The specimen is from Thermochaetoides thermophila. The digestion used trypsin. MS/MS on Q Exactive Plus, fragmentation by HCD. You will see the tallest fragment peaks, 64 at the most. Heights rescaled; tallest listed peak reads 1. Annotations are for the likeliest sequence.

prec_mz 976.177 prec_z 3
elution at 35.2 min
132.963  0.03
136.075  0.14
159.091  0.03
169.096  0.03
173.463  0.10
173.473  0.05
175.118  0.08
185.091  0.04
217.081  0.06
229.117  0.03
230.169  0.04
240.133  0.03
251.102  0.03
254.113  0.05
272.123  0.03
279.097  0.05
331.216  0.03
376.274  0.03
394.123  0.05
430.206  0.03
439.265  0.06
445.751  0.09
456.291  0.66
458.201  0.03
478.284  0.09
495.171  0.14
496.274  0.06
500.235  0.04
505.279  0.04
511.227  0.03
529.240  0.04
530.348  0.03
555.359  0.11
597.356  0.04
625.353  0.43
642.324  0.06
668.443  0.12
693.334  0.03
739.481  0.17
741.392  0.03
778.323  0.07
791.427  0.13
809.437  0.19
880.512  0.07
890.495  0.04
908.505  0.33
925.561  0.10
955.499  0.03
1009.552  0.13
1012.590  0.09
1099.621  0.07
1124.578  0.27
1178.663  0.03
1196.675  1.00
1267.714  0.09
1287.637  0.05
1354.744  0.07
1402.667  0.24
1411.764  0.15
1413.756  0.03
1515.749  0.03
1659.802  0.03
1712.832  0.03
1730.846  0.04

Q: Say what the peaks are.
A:
m/z 175.12: y1 +R
m/z 456.29: y4 +PAI
m/z 555.36: y5 +V
m/z 668.44: y6 +L
m/z 739.48: y7 +A
m/z 925.56: y8 +W
m/z 1012.59: y9 +S
m/z 1099.62: y10 +S
m/z 1196.68: y11 +P
m/z 1267.71: y12 +A
m/z 1354.74: y13 +S
m/z 1411.76: y14 +G
m/z 331.22: b1 +[+229.1629]-T
m/z 478.28: b2 +F
m/z 625.35: b3 +F
m/z 809.44: b5 +PS
m/z 908.51: b6 +V
m/z 1009.55: b7 +T
m/z 1124.58: b8 +D
m/z 1287.64: b9 +Y
m/z 1402.67: b10 +D
m/z 1515.75: b11 +L
m/z 1659.80: b13 +GS
m/z 1730.85: b14 +A
m/z 439.27: y4-17
m/z 1178.66: y11-18
m/z 791.43: b5-18
m/z 890.50: b6-18
m/z 1712.83: b14-18
m/z 597.36: a3
m/z 880.51: a6
m/z 169.10: internal-AP
m/z 185.09: internal-PS
m/z 217.08: internal-TD
m/z 229.12: internal-DL
m/z 251.10: internal-DY-28
m/z 254.11: internal-PSS-18
m/z 272.12: internal-PSS
m/z 279.10: internal-DY
m/z 394.12: internal-DYD
m/z 458.20: internal-PSSW
m/z 495.17: internal-TDYD
m/z 500.24: internal-PSVTD
m/z 529.24: internal-PSSWA
m/z 642.32: internal-PSSWAL
m/z 136.08: Imm-Y
m/z 159.09: Imm-W
m/z 230.17: whole tag

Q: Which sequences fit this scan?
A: [+229.1629]-TFFPSVTDYDLGSAPSSWALVPAIR
Estimated probability: 99%